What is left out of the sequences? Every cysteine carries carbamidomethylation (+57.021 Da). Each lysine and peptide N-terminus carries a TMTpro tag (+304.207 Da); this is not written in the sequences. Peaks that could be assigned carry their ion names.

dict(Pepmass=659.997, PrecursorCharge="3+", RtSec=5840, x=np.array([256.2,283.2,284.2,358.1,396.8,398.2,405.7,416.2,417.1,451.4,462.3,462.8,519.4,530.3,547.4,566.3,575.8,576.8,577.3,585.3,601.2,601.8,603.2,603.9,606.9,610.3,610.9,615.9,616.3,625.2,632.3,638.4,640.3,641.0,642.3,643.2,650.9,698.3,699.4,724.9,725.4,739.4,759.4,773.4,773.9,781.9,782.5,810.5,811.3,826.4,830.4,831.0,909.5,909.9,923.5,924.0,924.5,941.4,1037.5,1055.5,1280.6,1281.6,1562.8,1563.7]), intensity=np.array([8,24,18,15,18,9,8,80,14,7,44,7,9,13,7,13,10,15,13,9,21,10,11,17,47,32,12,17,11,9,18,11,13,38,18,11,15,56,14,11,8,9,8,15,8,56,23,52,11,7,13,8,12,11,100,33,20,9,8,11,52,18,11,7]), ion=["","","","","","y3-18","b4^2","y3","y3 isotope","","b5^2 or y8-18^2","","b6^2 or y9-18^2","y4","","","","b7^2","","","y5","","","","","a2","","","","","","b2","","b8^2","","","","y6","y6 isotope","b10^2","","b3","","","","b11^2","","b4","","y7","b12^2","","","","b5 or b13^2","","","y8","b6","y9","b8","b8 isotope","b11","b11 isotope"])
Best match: FWTAINDQPANPWN, 0.99
PTMs: only the fixed ones
Molecular formula: C86[13C]7H129N21[15N]2O25
Theoretical neutral mass: 1976.9706 Da
Explained intensity: 59%
Bond coverage: 11 of 13
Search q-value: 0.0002

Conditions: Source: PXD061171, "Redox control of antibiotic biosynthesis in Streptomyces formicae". The sample was obtained from Streptomyces formicae. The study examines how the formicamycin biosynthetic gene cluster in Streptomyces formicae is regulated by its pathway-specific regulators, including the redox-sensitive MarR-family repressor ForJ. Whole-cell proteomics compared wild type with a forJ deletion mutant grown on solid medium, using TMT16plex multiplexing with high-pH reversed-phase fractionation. Recorded for this sample: material: whole-cell biomass; medium: SFM agar; time: 5 days growth. Peptides were generated by digestion with trypsin. The mass spectrometer used was Orbitrap Eclipse, with CID as the fragmentation method. Fragment tolerance: 0.5 m/z.